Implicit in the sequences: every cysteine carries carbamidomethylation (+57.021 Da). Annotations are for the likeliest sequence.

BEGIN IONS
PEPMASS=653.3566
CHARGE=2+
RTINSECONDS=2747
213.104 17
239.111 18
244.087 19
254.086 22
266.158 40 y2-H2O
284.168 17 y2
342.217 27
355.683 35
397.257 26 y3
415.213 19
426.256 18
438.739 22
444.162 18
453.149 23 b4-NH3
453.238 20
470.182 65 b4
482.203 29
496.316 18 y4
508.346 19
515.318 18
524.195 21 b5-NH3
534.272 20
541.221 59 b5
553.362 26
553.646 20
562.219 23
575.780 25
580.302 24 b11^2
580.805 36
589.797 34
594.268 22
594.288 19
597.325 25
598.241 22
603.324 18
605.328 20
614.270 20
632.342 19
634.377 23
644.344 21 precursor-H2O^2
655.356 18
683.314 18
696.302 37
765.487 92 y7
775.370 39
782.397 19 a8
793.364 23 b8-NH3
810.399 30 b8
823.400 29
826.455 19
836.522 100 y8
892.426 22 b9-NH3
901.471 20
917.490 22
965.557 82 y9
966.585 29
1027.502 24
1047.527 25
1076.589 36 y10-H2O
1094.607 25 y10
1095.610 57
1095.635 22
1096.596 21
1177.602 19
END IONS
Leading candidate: PNEEALGVVLHK [confident]
Modifications: none
Calculated monoisotopic mass: 1304.7089 Da
Bond coverage: 8 of 11

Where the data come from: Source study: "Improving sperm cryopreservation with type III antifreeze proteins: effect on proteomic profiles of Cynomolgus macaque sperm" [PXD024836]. Sample conditions: organism: Macaca fascicularis; material: sperm. Digest: trypsin. Acquisition instrument: timsTOF Pro.